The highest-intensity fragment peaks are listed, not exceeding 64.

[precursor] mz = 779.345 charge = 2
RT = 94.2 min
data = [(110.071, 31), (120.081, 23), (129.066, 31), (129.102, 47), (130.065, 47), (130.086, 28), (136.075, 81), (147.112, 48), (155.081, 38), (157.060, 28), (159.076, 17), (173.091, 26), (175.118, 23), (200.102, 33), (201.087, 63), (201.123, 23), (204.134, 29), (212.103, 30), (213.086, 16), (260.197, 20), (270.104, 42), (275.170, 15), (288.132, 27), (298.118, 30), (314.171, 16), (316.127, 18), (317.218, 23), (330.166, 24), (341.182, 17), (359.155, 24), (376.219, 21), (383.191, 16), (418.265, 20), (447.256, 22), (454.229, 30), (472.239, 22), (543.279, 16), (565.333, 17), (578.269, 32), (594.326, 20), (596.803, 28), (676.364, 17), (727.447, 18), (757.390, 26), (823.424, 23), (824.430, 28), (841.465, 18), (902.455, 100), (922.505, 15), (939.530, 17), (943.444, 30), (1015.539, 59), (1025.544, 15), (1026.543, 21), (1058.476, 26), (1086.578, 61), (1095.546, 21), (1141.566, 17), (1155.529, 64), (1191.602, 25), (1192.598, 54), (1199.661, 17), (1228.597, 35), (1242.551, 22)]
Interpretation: EWSPDGEYFATAGK (very strong, 99%)
Modifications: none
Formula: C71H96N16O24
Monoisotopic mass: 1556.6783 Da
Share of listed intensity explained: 32%
Cleavages seen: 11 of 13
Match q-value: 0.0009
Neutral mass: 1556.675 Da
Termini: one end was not made by the enzyme
Order not fixed by the main ion series: E1-W2, G6-E7
Matched peaks: 120.081 -> Imm-F; 129.102 -> y1-H2O; 130.086 -> y1-NH3; 136.075 -> Imm-Y; 147.112 -> y1; 204.134 -> y2; 275.170 -> y3; 288.132 -> a2; 298.118 -> b2-H2O; 316.127 -> b2; 376.219 -> y4; 447.256 -> y5; 578.269 -> y11 2+; 594.326 -> y6; 757.390 -> y7; 943.444 -> y9; 1058.476 -> y10; 1155.529 -> y11; 1242.551 -> y12

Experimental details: The sample under study is from Mus musculus. Sample conditions: genotype: wild type. The protease here was trypsin. Acquisition: HCD on Q Exactive Plus.